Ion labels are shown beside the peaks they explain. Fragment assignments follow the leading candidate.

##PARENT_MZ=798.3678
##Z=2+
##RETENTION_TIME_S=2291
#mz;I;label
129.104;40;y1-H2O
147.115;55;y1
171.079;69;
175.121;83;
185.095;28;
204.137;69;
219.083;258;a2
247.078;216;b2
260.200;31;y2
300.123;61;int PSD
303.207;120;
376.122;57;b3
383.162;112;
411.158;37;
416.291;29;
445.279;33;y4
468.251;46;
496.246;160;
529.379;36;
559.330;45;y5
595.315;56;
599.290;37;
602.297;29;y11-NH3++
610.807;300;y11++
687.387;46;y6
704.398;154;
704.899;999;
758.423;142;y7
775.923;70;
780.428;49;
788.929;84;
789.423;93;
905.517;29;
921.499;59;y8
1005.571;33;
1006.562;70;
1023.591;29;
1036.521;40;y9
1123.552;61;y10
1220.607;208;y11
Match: DMEPSDYAQNGQLK, 99%
Modified residues: none
Elemental formula: C66H102N18O26S
Calculated monoisotopic mass: 1594.6933 Da
Precursor mass error: +17.4 ppm
Explained intensity: 40%
Bonds covered: 11 of 13
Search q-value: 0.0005
Source protein: 2-hydroxymuconate tautomerase (RAK27_09540, A0AAW9K2D1)
Residues: 45-58
Order not shown by the fragments: D1-M2, G11-Q12

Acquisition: Protease for the digest: trypsin. The fragmentation method was HCD, and the measurements were made on Q Exactive HF-X.